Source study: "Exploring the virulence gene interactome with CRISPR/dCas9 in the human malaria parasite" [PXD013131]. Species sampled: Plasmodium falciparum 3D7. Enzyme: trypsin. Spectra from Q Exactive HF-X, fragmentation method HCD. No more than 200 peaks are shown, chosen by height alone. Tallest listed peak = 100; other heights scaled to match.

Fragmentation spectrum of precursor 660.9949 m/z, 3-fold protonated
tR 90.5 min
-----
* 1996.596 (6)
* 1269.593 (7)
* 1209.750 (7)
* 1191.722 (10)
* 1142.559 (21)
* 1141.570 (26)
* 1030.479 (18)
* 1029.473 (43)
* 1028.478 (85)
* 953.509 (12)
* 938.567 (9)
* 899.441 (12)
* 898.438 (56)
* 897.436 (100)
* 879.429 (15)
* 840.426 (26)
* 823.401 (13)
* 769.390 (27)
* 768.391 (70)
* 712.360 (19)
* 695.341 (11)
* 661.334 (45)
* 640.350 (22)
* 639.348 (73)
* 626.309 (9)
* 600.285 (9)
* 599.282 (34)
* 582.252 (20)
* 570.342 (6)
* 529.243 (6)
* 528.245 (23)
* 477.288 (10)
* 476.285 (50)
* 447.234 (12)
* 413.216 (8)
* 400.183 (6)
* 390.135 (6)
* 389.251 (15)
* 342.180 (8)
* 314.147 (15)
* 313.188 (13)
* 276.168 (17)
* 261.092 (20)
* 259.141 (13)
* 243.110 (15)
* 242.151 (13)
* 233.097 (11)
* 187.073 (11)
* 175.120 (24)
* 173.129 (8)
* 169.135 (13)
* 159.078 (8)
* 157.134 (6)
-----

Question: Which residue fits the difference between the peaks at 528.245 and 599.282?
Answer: gap=71.037; residue=alanine (A); residue mass=71.037

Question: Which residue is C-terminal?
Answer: That is arginine (R).

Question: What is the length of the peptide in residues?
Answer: The peptide has 17 residues.

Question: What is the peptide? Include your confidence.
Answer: ADVNQAIQIMEEYSITR (prob. 99%)

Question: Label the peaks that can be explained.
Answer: 897.436 [y7], 1028.478 [y8], 639.348 [y5], 768.391 [y6], 898.438 [y7 isotope], 476.285 [y4], 1029.473 [y8 isotope], 599.282 [b6], 769.390 [y6 isotope], 1141.570 [y9], 840.426 [b8], 175.120 [y1], 528.245 [b5], 640.350 [y5 isotope], 261.092 [ME internal], 582.252 [b6-NH3], 712.360 [b7], 1030.479 [y8 2nd isotope], 276.168 [y2], 314.147 [NQA internal], 879.429 [y7-H2O], 389.251 [y3], 243.110 [NQ internal], 313.188 [QAI internal], 259.141 [y2-NH3], 823.401 [b8-NH3], 242.151 [IQ internal], 953.509 [b9], 899.441 [y7 2nd isotope], 187.073 [b2], 695.341 [b7-NH3], 233.097 [ME-CO internal], 477.288 [y4 isotope], 600.285 [b6 isotope], 626.309 [y10-H2O++], 159.078 [a2], 413.216 [VNQA internal], 342.180 [VNQ internal], 400.183 [b4], 390.135 [MEE internal]

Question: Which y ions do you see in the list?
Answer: y1, y2, y3, y4, y5, y6, y7, y8 and y9.

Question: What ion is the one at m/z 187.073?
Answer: m/z 187.073 is assigned as b2, that is, the first 2 residues (AD), charge 1+.

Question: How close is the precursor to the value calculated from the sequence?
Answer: Calculated m/z 660.9947 implies an error of +0.3 ppm.

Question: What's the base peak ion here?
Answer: The peak at m/z 897.436 belongs to y7, i.e. the last 7 residues (EEYSITR), charge 1+.